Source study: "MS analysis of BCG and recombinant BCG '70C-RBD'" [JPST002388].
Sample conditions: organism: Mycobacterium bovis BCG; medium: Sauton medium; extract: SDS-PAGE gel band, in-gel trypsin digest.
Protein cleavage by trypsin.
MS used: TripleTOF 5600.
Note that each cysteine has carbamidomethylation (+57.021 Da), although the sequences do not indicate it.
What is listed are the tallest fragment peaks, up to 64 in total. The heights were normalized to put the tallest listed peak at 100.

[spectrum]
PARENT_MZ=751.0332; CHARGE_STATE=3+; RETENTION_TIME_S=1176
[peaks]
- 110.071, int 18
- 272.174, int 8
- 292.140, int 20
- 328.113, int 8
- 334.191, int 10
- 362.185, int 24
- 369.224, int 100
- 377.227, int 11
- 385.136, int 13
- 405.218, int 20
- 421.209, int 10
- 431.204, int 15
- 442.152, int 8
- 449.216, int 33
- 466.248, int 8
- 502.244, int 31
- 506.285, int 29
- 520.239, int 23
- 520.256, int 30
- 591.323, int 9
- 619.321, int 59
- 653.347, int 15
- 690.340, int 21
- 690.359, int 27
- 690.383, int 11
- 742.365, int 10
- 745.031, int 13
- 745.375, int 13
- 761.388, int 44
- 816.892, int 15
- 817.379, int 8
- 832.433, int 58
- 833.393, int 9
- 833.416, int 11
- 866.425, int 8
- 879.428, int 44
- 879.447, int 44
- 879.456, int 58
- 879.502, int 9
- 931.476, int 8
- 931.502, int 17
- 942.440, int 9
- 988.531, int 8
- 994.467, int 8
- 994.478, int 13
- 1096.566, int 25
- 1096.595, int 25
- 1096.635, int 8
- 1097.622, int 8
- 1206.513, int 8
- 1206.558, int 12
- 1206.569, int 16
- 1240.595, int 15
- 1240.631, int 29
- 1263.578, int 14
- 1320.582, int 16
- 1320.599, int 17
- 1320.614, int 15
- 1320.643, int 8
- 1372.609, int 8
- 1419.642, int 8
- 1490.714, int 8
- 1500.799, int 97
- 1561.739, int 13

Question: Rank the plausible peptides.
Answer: [Gln->pyro-Glu]-QLHSAVAAAVGGPDDPEFHPPR (confidence 99%)

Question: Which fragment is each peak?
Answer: 110.071 -> immonium H | 272.174 -> y2 | 328.113 -> internal-PDD | 334.191 -> a3 | 362.185 -> b3 | 369.224 -> y3 | 385.136 -> internal-GPDD | 431.204 -> b4-H2O | 449.216 -> b4 | 466.248 -> b10^2 | 502.244 -> b5-H2O | 506.285 -> y4 | 520.256 -> b5 | 591.323 -> a6 | 619.321 -> b6 | 653.347 -> y5 | 690.359 -> b7 | 745.031 -> precursor-H2O^3 | 745.375 -> precursor-H2O^3+i | 761.388 -> b8 | 816.892 -> y16^2 | 832.433 -> b9 | 866.425 -> y17^2 | 879.447 -> y7 | 931.502 -> b10 | 988.531 -> b11 | 994.478 -> y8 | 1206.558 -> y10 | 1240.595 -> b14-NH3 | 1263.578 -> y11 | 1320.599 -> y12 | 1490.714 -> y14 | 1561.739 -> y15